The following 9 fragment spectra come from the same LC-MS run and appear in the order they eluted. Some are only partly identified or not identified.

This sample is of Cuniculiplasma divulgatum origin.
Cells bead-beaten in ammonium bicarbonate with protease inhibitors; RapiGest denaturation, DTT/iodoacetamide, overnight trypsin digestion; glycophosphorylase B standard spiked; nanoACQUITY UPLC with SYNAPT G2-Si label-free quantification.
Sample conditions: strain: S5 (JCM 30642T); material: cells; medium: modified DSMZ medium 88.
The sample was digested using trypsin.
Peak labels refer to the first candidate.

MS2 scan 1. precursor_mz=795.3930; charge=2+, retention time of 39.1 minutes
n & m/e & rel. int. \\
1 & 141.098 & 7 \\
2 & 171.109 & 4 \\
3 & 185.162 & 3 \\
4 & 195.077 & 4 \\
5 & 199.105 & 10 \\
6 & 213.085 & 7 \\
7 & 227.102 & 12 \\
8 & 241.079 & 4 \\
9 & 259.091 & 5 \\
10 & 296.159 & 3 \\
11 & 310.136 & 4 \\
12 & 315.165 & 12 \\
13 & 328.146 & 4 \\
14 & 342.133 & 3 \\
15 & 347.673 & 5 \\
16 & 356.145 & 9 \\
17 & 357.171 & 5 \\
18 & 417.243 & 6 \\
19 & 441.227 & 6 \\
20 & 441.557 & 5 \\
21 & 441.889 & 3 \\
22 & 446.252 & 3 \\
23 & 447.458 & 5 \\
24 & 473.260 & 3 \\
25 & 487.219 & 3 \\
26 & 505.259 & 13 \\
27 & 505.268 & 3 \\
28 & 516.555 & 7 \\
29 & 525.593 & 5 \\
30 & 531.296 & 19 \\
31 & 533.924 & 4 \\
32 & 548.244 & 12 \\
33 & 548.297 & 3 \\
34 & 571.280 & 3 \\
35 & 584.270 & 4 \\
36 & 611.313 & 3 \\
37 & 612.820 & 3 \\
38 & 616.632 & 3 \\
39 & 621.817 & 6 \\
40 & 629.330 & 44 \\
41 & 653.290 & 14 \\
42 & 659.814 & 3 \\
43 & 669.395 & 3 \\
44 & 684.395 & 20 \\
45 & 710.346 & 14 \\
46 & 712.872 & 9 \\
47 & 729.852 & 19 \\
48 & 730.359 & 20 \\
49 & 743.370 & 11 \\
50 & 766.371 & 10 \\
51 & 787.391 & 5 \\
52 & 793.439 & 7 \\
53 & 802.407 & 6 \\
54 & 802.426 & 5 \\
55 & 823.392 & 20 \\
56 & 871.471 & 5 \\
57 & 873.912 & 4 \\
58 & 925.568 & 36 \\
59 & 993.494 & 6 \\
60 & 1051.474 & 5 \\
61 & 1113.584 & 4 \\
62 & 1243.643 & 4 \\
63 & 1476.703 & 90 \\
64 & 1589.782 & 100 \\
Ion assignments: y6 = 766.371; y7 = 823.392; y9 = 993.494; y12++ = 659.814; y13++ = 710.346; y14 = 1476.703; y14-H2O++ = 729.852; prec = 1589.782; y14-H2O++ iso1 = 730.359
Ranked matches:
1) IGTTSHGIGPTYEEK, 0.90

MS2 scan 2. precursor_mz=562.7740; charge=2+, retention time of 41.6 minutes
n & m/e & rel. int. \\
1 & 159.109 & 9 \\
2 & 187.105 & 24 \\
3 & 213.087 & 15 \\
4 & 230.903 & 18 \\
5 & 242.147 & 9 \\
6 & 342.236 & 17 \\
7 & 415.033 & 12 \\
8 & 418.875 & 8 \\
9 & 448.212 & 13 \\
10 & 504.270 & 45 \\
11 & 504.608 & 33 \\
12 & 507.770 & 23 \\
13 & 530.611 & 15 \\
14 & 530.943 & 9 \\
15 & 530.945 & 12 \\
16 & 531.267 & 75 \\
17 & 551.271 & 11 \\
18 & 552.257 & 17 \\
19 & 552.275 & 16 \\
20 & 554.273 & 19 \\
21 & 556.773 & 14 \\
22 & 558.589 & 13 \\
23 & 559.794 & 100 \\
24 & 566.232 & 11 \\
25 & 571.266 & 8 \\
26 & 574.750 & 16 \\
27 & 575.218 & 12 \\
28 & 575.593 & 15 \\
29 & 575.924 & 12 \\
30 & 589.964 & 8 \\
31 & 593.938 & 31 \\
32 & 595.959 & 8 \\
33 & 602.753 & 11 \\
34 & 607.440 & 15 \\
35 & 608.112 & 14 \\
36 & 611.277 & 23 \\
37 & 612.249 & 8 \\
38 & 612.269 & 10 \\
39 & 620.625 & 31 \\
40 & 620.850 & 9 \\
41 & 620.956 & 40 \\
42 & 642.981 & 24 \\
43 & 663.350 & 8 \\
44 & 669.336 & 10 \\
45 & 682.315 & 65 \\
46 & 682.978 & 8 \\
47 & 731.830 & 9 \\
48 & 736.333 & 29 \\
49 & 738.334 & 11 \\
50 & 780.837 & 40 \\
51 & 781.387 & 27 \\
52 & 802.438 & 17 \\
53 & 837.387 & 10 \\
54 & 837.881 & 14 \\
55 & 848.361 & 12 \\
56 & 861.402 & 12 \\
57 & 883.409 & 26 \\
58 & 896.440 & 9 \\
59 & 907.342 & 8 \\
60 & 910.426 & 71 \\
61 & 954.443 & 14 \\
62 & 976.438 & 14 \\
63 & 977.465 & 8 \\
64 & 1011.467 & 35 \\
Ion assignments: y6 = 736.333; y7 = 883.409; y8 = 954.443; y9 = 1011.467; b3 = 242.147; prec-NH3++ = 554.273
Ranked matches:
1) LGAFTEETEK, 0.90

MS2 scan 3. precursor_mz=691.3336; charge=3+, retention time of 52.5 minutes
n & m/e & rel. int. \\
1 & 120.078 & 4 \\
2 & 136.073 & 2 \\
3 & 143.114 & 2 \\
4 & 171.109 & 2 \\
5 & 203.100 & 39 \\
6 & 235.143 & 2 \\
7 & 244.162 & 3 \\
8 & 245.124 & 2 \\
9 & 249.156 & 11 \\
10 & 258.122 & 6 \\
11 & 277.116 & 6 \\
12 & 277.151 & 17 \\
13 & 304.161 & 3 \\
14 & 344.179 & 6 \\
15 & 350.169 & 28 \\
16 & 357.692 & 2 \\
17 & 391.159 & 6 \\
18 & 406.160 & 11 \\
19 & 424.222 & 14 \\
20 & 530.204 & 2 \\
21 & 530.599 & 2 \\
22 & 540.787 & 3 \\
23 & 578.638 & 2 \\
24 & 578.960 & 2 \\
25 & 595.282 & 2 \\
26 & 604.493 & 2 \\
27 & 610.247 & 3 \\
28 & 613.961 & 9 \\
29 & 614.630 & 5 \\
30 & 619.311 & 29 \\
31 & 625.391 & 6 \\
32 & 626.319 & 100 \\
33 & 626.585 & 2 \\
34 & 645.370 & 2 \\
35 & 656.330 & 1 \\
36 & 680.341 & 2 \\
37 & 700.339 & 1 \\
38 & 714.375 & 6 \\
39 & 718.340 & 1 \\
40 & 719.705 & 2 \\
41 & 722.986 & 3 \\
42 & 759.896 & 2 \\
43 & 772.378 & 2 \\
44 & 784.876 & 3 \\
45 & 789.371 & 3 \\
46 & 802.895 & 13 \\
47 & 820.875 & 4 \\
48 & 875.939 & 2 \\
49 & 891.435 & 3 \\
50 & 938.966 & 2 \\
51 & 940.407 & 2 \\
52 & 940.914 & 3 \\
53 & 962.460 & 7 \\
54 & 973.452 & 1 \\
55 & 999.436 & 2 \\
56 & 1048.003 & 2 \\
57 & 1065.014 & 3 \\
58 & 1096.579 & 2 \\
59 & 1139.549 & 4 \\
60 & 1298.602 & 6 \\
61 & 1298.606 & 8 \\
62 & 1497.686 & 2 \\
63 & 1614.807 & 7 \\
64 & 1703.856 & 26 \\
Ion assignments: y2 = 304.161; y6 = 718.340; y9 = 973.452; y12 = 1298.602; y6-H2O = 700.339
Ranked matches:
1) GNSLSTTIPNNPTGDLEGER, 0.60
2) none of these, 0.40

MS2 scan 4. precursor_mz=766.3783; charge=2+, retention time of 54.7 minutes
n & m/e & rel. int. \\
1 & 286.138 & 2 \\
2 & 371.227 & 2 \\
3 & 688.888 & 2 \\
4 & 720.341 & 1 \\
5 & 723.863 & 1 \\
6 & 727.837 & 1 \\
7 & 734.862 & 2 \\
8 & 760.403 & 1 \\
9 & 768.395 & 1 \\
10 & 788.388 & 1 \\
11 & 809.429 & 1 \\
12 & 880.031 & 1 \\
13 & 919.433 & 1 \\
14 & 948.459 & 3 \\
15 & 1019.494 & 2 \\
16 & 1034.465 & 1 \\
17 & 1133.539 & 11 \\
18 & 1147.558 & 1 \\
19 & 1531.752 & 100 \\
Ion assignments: y6 = 720.341; y8 = 948.459; y9 = 1019.494; y10 = 1133.539; b3 = 286.138; prec = 1531.752
Ranked matches:
1) LDGINADLSEVEEK, 0.90

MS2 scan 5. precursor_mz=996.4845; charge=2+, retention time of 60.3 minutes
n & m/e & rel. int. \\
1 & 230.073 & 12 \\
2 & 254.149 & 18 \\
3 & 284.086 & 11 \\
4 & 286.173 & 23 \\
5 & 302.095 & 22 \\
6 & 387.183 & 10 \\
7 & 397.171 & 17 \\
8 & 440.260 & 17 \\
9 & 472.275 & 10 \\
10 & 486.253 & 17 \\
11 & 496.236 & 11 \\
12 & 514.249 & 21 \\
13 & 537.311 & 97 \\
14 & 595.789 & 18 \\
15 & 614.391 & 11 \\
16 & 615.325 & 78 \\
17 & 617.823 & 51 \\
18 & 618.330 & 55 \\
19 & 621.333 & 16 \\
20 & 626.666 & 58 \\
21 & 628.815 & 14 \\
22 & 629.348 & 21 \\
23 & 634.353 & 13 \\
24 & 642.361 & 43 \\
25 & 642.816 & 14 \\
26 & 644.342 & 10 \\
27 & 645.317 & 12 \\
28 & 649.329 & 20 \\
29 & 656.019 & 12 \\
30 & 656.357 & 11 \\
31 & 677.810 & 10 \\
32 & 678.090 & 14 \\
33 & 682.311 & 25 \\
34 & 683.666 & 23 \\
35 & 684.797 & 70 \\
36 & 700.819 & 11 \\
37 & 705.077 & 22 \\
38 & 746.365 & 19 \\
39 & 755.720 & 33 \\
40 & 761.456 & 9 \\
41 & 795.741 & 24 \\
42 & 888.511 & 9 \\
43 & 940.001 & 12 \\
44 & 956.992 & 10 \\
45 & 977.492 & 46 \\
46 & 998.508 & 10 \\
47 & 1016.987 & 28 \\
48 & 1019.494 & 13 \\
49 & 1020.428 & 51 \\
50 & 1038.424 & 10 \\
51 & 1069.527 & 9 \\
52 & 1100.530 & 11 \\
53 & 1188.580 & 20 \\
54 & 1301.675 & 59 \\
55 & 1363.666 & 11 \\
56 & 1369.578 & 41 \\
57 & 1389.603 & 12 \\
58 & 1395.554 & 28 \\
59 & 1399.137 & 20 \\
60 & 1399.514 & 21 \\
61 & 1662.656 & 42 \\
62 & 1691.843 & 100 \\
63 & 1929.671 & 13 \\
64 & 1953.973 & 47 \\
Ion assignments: y5 = 618.330; y6 = 746.365
Ranked matches:
1) NNSLDPIYTIDQETVNR, 0.60
2) none of these, 0.40

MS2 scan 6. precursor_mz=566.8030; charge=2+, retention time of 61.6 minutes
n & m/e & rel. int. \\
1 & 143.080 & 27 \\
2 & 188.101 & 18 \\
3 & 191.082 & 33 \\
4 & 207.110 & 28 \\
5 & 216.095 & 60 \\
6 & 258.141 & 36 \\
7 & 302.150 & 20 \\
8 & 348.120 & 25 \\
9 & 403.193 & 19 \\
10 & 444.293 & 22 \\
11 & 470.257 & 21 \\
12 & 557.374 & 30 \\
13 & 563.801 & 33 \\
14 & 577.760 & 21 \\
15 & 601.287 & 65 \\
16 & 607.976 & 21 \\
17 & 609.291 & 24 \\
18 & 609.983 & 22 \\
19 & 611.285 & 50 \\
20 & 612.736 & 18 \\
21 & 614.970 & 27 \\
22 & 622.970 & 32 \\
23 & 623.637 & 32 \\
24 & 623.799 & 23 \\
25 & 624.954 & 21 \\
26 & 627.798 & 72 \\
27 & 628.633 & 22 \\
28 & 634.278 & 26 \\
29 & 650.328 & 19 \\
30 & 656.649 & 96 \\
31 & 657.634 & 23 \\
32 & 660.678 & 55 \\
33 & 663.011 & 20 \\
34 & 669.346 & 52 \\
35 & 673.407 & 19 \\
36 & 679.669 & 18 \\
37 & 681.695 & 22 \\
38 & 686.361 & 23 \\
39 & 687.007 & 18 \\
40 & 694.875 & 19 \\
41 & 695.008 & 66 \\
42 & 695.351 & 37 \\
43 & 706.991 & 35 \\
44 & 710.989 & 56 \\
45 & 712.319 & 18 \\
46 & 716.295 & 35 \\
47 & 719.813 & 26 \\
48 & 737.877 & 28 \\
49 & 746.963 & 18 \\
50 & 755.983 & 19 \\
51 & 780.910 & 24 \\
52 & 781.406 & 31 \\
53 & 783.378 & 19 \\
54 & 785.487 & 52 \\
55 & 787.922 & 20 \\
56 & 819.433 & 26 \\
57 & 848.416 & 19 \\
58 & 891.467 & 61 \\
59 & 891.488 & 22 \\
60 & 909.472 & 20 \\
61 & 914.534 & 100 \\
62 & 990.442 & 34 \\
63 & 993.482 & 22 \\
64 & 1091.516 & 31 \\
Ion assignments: y4 = 444.293; y5 = 557.374; y7 = 785.487; y8 = 914.534; b3 = 348.120; a2 = 191.082
Ranked matches:
1) SMEIDLGLVR, 0.90

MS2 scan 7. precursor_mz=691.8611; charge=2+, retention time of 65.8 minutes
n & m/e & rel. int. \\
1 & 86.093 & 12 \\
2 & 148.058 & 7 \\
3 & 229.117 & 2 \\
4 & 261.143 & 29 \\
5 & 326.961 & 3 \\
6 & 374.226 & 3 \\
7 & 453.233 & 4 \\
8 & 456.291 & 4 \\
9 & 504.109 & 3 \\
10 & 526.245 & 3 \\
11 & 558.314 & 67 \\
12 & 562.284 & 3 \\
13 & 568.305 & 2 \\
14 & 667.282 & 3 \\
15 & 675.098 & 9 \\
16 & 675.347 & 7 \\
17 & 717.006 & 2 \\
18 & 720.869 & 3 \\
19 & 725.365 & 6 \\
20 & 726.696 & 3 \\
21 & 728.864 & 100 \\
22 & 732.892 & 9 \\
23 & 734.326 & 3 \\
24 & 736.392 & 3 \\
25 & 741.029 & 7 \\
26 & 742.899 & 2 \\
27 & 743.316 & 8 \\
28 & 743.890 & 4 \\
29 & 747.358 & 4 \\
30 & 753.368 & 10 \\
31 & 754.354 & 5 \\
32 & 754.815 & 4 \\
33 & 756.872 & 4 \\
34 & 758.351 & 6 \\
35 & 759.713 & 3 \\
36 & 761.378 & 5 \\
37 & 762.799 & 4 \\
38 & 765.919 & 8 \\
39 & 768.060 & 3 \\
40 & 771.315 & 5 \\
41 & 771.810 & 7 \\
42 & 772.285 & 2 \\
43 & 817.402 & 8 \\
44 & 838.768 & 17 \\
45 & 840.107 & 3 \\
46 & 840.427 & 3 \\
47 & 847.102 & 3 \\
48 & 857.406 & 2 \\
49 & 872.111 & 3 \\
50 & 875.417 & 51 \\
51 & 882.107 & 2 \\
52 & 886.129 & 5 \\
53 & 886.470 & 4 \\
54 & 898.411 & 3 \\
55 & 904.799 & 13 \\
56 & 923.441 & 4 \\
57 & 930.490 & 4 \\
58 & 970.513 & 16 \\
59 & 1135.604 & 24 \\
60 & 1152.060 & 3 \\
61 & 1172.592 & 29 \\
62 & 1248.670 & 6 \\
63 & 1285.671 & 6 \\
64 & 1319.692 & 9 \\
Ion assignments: y7 = 817.402; y8 = 930.490; y10 = 1172.592; b4 = 453.233
Ranked matches:
1) [Gln->pyro-Glu]-QVLEIEEVDAVR, 0.90

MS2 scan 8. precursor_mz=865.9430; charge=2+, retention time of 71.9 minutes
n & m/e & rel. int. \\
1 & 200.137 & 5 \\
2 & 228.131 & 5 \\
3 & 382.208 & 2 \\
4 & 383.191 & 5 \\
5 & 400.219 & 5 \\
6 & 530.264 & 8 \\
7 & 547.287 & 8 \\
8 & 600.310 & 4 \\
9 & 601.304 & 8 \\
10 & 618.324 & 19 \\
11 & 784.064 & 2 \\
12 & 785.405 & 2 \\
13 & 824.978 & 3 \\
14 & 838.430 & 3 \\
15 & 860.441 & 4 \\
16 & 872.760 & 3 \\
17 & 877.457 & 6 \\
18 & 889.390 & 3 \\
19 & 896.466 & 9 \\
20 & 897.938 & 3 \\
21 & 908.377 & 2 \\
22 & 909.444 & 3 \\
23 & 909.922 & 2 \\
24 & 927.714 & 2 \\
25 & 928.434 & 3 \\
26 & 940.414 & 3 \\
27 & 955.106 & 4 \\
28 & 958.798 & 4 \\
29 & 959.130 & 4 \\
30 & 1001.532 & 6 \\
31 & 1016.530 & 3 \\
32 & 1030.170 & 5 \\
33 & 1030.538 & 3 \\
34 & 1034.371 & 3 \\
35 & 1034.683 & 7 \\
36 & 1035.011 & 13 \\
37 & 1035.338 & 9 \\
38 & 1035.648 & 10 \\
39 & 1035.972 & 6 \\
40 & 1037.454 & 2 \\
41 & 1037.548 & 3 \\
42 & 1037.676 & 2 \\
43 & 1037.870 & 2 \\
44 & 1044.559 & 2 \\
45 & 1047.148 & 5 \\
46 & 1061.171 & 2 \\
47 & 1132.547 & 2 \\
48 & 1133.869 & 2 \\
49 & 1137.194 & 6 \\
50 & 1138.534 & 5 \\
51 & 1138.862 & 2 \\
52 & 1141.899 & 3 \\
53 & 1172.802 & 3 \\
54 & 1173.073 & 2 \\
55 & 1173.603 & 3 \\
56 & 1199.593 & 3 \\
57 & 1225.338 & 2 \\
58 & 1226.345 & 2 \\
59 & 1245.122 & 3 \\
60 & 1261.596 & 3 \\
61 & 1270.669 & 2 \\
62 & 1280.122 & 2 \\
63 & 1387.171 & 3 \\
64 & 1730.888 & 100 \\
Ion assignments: y10 = 1132.547; y11 = 1261.596; b8 = 785.405; y5-NH3 = 600.310; prec = 1730.888
Ranked matches:
1) LSVGIEDAESIVDDIR, 0.45
2) LSVGIEDAESLVDDIR, 0.15
3) none of these, 0.40

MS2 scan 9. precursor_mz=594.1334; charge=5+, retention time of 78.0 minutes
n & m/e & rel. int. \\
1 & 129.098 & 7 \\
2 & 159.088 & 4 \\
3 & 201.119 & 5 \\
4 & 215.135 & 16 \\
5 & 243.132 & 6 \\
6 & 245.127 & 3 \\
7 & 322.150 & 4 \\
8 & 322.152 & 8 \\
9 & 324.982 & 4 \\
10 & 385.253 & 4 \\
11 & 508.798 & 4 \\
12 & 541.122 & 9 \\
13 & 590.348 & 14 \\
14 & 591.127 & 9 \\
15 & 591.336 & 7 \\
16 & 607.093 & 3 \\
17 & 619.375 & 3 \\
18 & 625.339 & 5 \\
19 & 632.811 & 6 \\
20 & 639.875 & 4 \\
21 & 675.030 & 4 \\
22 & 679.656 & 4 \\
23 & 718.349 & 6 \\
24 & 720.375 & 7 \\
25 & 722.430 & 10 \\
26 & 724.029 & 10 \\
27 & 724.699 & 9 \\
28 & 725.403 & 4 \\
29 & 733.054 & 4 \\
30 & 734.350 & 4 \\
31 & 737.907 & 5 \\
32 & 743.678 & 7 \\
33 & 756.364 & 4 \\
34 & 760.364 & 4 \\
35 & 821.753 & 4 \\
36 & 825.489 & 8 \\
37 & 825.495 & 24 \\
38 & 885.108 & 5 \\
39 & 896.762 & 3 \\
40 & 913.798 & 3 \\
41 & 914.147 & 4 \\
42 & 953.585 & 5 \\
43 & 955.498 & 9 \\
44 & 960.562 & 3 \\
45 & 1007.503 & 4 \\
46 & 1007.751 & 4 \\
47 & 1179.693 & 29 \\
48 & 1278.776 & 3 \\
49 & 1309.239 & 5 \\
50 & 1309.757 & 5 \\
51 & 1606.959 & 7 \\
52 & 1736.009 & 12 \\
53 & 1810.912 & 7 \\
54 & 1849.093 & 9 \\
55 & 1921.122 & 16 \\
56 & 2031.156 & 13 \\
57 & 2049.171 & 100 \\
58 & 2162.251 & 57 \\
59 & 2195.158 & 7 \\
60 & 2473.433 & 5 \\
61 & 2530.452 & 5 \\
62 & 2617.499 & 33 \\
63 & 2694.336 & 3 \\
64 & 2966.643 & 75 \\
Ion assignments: y3 = 385.253; y7 = 825.495; y8 = 953.585; y10 = 1179.693; y10++ = 590.348; y11 = 1278.776; y11++ = 639.875; y14 = 1606.959; y15 = 1736.009; y16 = 1849.093; y17++ = 960.562; y18 = 2049.171; y19 = 2162.251; y22 = 2473.433; y23 = 2530.452; y24 = 2617.499; y24++ = 1309.239; y18-H2O = 2031.156; a2 = 322.152; prec = 2966.643; int(LE) = 243.132
Ranked matches:
1) WYSGPTLLEALESLKVPEKPTNKPLR, 0.99